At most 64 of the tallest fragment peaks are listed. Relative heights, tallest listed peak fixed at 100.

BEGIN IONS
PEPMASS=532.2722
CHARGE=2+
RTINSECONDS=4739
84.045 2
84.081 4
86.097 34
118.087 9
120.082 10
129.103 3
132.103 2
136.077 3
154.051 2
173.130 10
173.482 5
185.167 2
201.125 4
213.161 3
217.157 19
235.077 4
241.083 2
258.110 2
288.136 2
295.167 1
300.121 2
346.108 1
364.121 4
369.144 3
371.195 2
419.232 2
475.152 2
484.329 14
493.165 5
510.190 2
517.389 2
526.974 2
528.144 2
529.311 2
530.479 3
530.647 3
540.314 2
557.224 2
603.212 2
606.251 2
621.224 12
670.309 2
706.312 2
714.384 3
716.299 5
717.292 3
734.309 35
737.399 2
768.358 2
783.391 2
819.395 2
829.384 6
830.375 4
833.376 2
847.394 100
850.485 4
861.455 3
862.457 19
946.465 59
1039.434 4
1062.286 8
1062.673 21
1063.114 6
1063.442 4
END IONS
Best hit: SM(+15.99)EEQLLVV 0.99
Theoretical neutral mass: 1062.5267 Da; Mass error: +2.9 ppm; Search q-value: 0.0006; From protein: Nucleolar protein 14 (NOP14, P78316); Taxon: Homo sapiens; Order taken from the database: S1-M2
What each peak is: 118.087 = y_1 +V | 217.157 = y_2 +V | 235.077 = b_2 +SM(+15.99) | 364.121 = b_3 +E | 493.165 = b_4 +E | 621.224 = b_5 +Q | 734.309 = b_6 +L | 847.394 = b_7 +L | 946.465 = b_8 +V | 300.121 = b_3-CH4SO | 346.108 = b_3-H2O | 475.152 = b_4-H2O | 557.224 = b_5-CH4SO | 603.212 = b_5-H2O | 670.309 = b_6-CH4SO | 716.299 = b_6-H2O | 783.391 = b_7-CH4SO | 829.384 = b_7-H2O | 830.375 = b_7-NH3 | 706.312 = a_6 | 819.395 = a_7 | 185.167 = internal-LV-CO | 213.161 = internal-LV | 258.110 = internal-EQ | 371.195 = internal-EQL | 84.045 = Imm-E-H2O | 86.097 = Imm-L/I

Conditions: The origin of the sample is Homo sapiens. Recorded for this sample: run type: fraction series; strain: SK-N-MC expressing HLA-A*02:01; material: cells; health: Ewing sarcoma; treatment: untreated; extract: HLA class I peptides (bb7.2 immunoprecipitation); fraction: 6. Digestion enzyme: none used. Instrument for these spectra: Orbitrap Fusion.